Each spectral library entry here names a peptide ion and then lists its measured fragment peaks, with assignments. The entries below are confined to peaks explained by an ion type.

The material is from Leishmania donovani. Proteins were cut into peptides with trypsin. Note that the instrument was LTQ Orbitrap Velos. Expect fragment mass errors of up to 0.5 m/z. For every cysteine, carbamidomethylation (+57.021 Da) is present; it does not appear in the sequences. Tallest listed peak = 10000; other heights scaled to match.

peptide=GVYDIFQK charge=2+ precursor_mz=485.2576
- {157.10, 1516} b2
- {275.16, 716} y2
- {292.13, 636} a3
- {320.26, 657} b3
- {417.22, 1435} b4-H2O
- {422.35, 2669} y3
- {435.31, 957} b4
- {535.40, 1064} y4
- {548.28, 1830} b5
- {650.43, 2216} y5
- {695.40, 897} b6
- {796.41, 692} y6-NH3
- {813.32, 10000} y6
- {823.46, 784} b7
Chance of being right: 99%

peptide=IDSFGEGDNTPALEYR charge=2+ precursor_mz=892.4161
- {338.14, 1744} y2
- {467.23, 1644} y3
- {563.24, 365} y4-NH3
- {580.31, 913} y4
- {621.32, 359} a6
- {631.18, 407} b6-H2O
- {649.21, 822} b6
- {651.43, 450} y5
- {706.28, 407} b7
- {748.34, 10000} y6
- {778.50, 364} y14++
- {821.45, 627} b8
- {831.43, 895} y7-H2O
- {836.28, 928} y15++
- {849.43, 595} y7
- {963.60, 1071} y8
- {1018.39, 1110} b10-H2O
- {1036.41, 3479} b10
- {1078.47, 1002} y9
- {1117.52, 1300} y10-H2O
- {1135.58, 3271} y10
- {1264.54, 1309} y11
- {1299.57, 366} b13-H2O
- {1321.67, 2698} y12
- {1446.64, 927} b14
Chance of being right: 99%

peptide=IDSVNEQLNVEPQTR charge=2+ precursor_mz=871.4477
- {501.30, 10000} y4
- {612.29, 595} y5-H2O
- {630.38, 4653} y5
- {631.46, 505} y5 M+1
- {641.21, 424} b6-NH3
- {729.45, 1956} y6
- {757.43, 1917} y13++
- {825.45, 408} y7-H2O
- {843.48, 2961} y7
- {844.67, 649} y7 M+1
- {956.60, 2067} y8
- {996.57, 1650} b9-NH3
- {1084.55, 1109} y9
- {1095.59, 1394} b10-NH3
- {1112.64, 2101} b10
- {1195.79, 657} y10-H2O
- {1223.74, 1074} b11-H2O
- {1241.69, 2208} b11
Chance of being right: 99%

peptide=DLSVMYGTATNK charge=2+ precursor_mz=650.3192
- {201.13, 940} a2
- {298.06, 3560} b3-H2O
- {316.29, 654} b3
- {362.17, 1132} y3
- {397.30, 2976} b4-H2O
- {415.30, 1466} b4
- {433.30, 1608} y4
- {527.29, 613} y10-H2O++
- {528.29, 1537} b5-H2O
- {534.29, 1836} y5
- {546.35, 1056} b5
- {591.37, 8823} y6
- {691.32, 2610} b6-H2O
- {709.40, 1261} b6
- {736.47, 628} y7-H2O
- {754.40, 10000} y7
- {766.50, 848} b7
- {867.46, 2313} b8
- {885.36, 7817} y8
- {886.43, 997} y8 M+1
- {938.47, 820} b9
- {984.55, 1807} y9
- {1071.67, 3594} y10
Chance of being right: 99%

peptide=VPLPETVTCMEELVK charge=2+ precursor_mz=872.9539
- {310.17, 1619} b3
- {488.22, 568} y4
- {617.38, 940} y5
- {619.35, 496} b6-H2O
- {718.43, 1315} y12++ or b7-H2O
- {748.32, 914} y6
- {890.50, 468} y7-H2O
- {908.31, 1619} y7
- {1009.42, 5029} y8
- {1108.58, 1520} y9
- {1128.53, 485} b10
- {1209.61, 3047} y10
- {1257.60, 363} b11
- {1338.62, 881} y11
- {1386.62, 804} b12
- {1418.58, 321} y12-NH3
- {1435.64, 10000} y12
- {1499.69, 964} b13
- {1548.72, 2178} y13
Chance of being right: 99%

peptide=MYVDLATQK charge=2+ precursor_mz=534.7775
- {267.03, 5313} a2
- {295.01, 3602} b2
- {376.27, 1999} y3
- {394.30, 1772} b3
- {447.33, 1599} y4
- {509.25, 539} b4
- {560.36, 834} y5
- {675.30, 3712} y6 or b6-H2O
- {693.44, 765} b6
- {756.49, 705} y7-H2O
- {774.36, 10000} y7
- {920.58, 2188} y8-NH3
- {937.55, 1145} y8
Chance of being right: 99%